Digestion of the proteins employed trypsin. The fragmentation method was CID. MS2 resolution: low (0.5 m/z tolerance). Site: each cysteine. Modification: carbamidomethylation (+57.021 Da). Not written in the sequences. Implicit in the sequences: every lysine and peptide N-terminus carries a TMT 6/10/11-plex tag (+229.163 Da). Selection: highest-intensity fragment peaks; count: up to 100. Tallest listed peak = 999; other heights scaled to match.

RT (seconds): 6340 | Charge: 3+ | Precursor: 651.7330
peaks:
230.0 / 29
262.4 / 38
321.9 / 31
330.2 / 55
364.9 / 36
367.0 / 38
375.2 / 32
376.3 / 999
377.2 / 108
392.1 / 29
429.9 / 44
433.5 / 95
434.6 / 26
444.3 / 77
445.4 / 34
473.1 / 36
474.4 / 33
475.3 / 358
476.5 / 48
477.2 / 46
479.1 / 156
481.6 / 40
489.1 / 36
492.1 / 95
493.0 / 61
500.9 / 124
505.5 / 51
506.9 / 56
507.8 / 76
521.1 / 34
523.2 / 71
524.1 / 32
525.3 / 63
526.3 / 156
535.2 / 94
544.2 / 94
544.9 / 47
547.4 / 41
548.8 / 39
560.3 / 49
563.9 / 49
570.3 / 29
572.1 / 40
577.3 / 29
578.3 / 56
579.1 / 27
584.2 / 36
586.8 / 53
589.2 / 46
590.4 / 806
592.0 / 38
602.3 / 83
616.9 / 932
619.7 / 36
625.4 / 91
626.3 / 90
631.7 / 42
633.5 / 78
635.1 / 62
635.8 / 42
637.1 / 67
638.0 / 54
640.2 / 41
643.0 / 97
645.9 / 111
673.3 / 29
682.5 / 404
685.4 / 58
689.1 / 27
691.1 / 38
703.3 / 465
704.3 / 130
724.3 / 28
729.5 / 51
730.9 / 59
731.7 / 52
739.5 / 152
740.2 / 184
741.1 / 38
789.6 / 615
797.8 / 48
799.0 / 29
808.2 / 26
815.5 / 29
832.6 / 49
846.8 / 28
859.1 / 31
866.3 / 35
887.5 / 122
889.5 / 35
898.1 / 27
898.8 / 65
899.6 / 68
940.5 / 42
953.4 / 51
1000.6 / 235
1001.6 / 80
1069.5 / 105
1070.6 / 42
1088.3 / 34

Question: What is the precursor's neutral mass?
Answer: It comes to 1952.177 Da, via (m/z − 1.00728) × 3.

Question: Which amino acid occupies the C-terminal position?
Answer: Lysine (K)

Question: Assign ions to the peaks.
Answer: 376.3: y(1); 377.2: y(1) isotope; 475.3: y(2); 476.5: y(2) isotope; 492.1: b(7)-H2O 2+; 500.9: b(7) 2+; 544.2: b(8) 2+; 590.4: y(3); 616.9: b(9)-H2O 2+; 645.9: parent-H2O 3+; 682.5: b(10) 2+; 703.3: y(4); 704.3: y(4) isotope; 740.2: b(11) 2+ or b(5); 789.6: b(12) 2+; 887.5: b(6); 1000.6: b(7); 1001.6: b(7) isotope

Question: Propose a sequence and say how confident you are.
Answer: IGNLLFLSYLDVK
Assignment confidence: 99%

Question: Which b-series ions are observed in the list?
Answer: b6, b7, b8, b10 and b12.